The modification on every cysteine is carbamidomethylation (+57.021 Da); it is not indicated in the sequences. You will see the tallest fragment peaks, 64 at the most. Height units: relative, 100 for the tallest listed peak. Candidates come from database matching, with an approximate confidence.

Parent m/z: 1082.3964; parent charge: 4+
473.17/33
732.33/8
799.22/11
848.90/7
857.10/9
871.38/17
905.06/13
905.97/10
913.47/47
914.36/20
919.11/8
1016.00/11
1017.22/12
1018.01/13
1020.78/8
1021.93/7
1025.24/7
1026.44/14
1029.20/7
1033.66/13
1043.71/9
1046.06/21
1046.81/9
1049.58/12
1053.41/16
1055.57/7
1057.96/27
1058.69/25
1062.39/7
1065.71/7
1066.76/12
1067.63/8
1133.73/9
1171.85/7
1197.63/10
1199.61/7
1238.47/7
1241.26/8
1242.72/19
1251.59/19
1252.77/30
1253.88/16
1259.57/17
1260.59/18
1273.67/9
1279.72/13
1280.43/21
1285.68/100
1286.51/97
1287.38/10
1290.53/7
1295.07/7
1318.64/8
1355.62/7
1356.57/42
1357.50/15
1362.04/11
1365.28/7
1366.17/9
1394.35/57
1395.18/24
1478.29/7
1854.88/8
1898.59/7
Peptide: FSEMM[Oxidation]DHMGGDEDVDLPEVDGADDDSQDS[Phospho]DDEKMPDLE (less likely) / FSEM[Oxidation]MDHMGGDEDVDLPEVDGADDDSQDS[Phospho]DDEKMPDLE (less likely) / FSEMMDHM[Oxidation]GGDEDVDLPEVDGADDDSQDS[Phospho]DDEKMPDLE (less likely) / FSEMMDHM[Oxidation]GGDEDVDLPEVDGADDDS[Phospho]QDSDDEKMPDLE (less likely)
The peaks do not settle the modification site.
Peak labels (first sequence): {"y4": 473.17, "y6": 732.33, "b14 2+": 799.22, "b15 2+": 857.10, "b16 2+": 913.47, "b8": 1025.24, "b18 2+": 1026.44, "precursor-H3PO4 4+": 1057.96, "b20 2+": 1133.73, "b22 2+": 1197.63, "y22 2+": 1251.59, "b34 3+": 1285.68}

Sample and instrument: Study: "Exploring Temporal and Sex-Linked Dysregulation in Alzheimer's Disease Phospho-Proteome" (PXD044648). The biological material was derived from Mus musculus. The sample: material: hippocampus; time: 9 months of age; extract: TiO2-enriched phosphopeptides. Cleavage enzyme: trypsin. Tandem mass spectra were obtained on LTQ Orbitrap Elite by means of CID fragmentation. Fragment tolerance: 0.5 m/z.